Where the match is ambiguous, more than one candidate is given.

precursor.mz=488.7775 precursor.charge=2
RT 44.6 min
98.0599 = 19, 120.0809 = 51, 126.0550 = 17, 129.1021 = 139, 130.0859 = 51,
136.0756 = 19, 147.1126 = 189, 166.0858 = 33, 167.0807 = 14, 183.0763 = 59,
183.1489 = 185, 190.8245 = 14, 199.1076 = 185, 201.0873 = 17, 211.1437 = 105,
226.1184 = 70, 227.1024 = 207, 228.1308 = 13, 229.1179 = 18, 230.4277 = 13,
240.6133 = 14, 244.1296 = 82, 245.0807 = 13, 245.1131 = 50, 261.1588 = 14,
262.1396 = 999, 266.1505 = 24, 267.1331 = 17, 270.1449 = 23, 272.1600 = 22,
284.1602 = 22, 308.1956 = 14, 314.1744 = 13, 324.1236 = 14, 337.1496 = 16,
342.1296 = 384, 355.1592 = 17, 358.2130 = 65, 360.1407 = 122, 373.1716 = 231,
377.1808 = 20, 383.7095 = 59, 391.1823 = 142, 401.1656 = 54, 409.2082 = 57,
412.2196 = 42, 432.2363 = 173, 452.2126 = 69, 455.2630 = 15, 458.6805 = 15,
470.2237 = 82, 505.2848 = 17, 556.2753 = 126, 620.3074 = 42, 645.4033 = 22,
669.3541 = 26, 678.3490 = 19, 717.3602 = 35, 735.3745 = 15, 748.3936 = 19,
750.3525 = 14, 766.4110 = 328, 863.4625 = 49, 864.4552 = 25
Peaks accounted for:
* 147.1126 = y1
* 262.1396 = y2
* 409.2082 = y3
* 556.2753 = y4
* 669.3541 = y5
* 766.4110 = y6
* 383.7095 = y6^2
* 863.4625 = y7
* 432.2363 = y7^2
* 211.1437 = b2
* 308.1956 = b3
* 129.1021 = y1-H2O
* 130.0859 = y1-NH3
* 244.1296 = y2-H2O
* 245.1131 = y2-NH3
* 183.1489 = a2
* 261.1588 = int(IF)
* 358.2130 = int(PIF)
* 455.2630 = int(PPIF)
* 620.3074 = int(PIFFD)
* 717.3602 = int(PPIFFD)
* 120.0809 = immonium F
Best hit: LPPIFFDK
Chance of being right: 99%
Also possible: none found
Mods: none
Elemental formula: C50H73N9O11
Calculated monoisotopic mass: 975.5430 Da
Mass error: -2.6 ppm
Intensity explained: 57%
Cleavages seen: 7 of 7
Source protein: Phosphatidate cytidylyltransferase (CDS1, P38221)
Residues: 310-317
Organism: Saccharomyces cerevisiae
Order not shown by the fragments: none

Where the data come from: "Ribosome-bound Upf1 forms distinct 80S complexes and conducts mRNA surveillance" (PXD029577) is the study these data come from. The sample was prepared from Saccharomyces cerevisiae. Experimental condition: method: Orbitrap Fusion Lumos, C-terminal FLAG tag dataset. The proteins had been digested by trypsin.